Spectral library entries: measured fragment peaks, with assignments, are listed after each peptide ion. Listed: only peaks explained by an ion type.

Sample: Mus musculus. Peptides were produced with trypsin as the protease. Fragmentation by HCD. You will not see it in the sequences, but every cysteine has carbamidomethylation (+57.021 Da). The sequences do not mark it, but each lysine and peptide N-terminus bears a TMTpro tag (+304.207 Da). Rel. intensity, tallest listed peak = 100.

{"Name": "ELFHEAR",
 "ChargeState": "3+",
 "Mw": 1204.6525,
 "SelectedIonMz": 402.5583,
 "mz_array": [120.081,158.092,175.119,229.130,239.114,246.156,249.098,256.632,267.109,285.135,305.214,330.167,357.188,375.199,406.262,434.257,495.231,512.258,519.347,547.342,659.326,666.415,694.410,772.410],
 "intensity_array": [100,11,29,3,3,42,3,47,10,6,12,5,6,45,9,75,5,55,11,56,28,10,31,19],
 "annotation": ["imm. F","y1-NH3","y1","y2-NH3","internal HE-CO","y2","internal HE-H2O","y4++","internal HE","internal FH","cleaved tag","y5++","y3-H2O","y3","a1","b1","y4-NH3","y4","a2","b2","y5","a3","b3","y6"]}
Estimated probability: 99%

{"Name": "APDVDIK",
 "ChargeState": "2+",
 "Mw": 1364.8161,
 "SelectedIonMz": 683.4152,
 "mz_array": [213.087,305.214,348.257,376.252,427.182,451.321,495.794,540.266,564.405,588.332,674.412,679.432,687.402,778.501,802.428,893.527,915.512,972.578,990.580],
 "intensity_array": [3,11,16,77,7,26,3,2,44,28,6,17,9,27,46,4,16,3,100],
 "annotation": ["internal PD","cleaved tag","a1","b1","internal PDVD","y1","y6++","internal PDVDI","y2","b3","prec-H2O++","y3","b4","y4","b5","y5","b6","y6-H2O","y6"]}
Estimated probability: 99%

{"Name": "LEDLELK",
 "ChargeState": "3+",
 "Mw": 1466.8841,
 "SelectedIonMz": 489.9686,
 "mz_array": [201.123,215.139,225.124,226.164,227.066,229.118,243.134,245.077,282.706,305.215,390.304,418.299,451.319,547.341,564.403,644.357,662.366,675.436,693.447,747.457,757.442,775.452,876.501,886.484,904.494],
 "intensity_array": [3,4,1,2,1,2,3,2,6,5,1,11,86,10,49,2,100,7,12,3,1,41,5,2,48],
 "annotation": ["internal DL-CO","internal LE-CO","internal LE-H2O","y1++","internal ED-H2O","internal DL","internal LE","internal ED","y2++","cleaved tag","a1","b1","y1","b2","y2","b3-H2O","b3","y3-H2O","y3","a4","b4-H2O","b4","a5","b5-H2O","b5"]}
Estimated probability: 95%

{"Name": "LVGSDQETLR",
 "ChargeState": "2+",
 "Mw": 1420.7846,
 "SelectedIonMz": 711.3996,
 "mz_array": [175.119,390.303,418.298,517.366,646.351,776.447,905.429,1004.498,1033.546],
 "intensity_array": [50,23,55,30,100,58,33,54,21],
 "annotation": ["y1","a1","b1","b2","y5","b5","y8","y9","b7"]}
Estimated probability: 99%

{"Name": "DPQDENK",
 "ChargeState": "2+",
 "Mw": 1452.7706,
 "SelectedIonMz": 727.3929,
 "mz_array": [305.214,420.241,451.320,517.776,565.363,645.353,676.395,694.406,718.388,718.880,760.380,809.433,889.422,1003.465,1016.533,1017.518,1034.543],
 "intensity_array": [6,76,8,3,9,4,2,20,6,9,19,9,7,6,3,4,100],
 "annotation": ["cleaved tag","b1","y1","y6++","y2","b3","y3-H2O","y3","prec-H2O++","prec-NH3++","b4","y4","b5","b6","y6-H2O","y6-NH3","y6"]}
Estimated probability: 99%